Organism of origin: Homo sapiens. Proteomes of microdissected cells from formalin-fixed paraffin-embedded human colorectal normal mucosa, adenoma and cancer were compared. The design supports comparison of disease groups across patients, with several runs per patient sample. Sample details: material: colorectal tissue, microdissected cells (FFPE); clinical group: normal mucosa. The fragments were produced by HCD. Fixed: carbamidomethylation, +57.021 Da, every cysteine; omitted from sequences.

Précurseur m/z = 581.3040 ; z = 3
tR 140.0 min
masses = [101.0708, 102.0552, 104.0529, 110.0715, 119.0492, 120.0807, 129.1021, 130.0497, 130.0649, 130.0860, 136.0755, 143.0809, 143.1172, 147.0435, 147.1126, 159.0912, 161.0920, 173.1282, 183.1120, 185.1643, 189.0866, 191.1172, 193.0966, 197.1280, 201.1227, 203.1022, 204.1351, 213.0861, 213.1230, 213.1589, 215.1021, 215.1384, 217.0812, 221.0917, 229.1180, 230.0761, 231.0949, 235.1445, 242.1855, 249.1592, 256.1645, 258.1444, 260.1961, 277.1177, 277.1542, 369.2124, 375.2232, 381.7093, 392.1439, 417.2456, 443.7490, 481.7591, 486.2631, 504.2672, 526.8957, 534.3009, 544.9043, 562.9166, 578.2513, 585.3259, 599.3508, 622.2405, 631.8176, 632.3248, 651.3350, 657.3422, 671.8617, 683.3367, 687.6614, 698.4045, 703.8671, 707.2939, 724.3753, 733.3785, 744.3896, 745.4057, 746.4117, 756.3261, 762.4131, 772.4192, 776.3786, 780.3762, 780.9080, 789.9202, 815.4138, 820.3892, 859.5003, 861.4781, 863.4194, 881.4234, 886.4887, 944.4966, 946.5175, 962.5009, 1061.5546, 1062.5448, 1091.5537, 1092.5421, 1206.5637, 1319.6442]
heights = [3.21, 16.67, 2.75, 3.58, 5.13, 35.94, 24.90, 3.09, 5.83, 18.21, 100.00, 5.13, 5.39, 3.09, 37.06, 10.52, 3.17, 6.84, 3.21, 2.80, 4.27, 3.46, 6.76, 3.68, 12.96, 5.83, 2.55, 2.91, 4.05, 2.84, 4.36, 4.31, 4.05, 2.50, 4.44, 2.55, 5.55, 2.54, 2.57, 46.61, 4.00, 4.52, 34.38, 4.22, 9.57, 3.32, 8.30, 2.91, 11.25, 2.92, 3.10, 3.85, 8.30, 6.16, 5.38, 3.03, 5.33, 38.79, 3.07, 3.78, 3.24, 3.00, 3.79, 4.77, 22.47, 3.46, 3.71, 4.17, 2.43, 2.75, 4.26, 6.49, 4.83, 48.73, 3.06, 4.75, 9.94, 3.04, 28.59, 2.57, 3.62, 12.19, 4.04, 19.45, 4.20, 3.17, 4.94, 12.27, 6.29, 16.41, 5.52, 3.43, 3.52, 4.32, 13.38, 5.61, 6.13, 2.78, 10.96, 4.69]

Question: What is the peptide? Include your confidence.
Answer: YLTRVEVTEFEDIK
Est. probability: 99%

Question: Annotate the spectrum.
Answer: imm(E) at 102.0552, imm(F) at 120.0807, y1-H2O at 129.1021, y1-NH3 at 130.0860, imm(Y) at 136.0755, y1 at 147.1126, int(VT-CO) at 173.1282, int(VT-H2O) at 183.1120, int(LT-H2O) at 197.1280, int(VT) at 201.1227, int(TE-CO) at 203.1022, int(TE-H2O) at 213.0861, int(LT) at 215.1384, int(VE) at 229.1180, int(TE) at 231.0949, y2-H2O at 242.1855, a2 at 249.1592, y2 at 260.1961, int(EF) at 277.1177, b2 at 277.1542, y3 at 375.2232, b6 2+ at 381.7093, int(FED) at 392.1439, int(TRVE) at 486.2631, y4 at 504.2672, b4 at 534.3009, y5 at 651.3350, y12-H2O 2+ at 724.3753, y12 2+ at 733.3785, b6 at 762.4131, y6 at 780.3762, y13-H2O 2+ at 780.9080, y13 2+ at 789.9202, b7 at 861.4781, y7-H2O at 863.4194, y7 at 881.4234

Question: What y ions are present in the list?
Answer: y1, y2, y3, y4, y5, y6, y7, y12 and y13.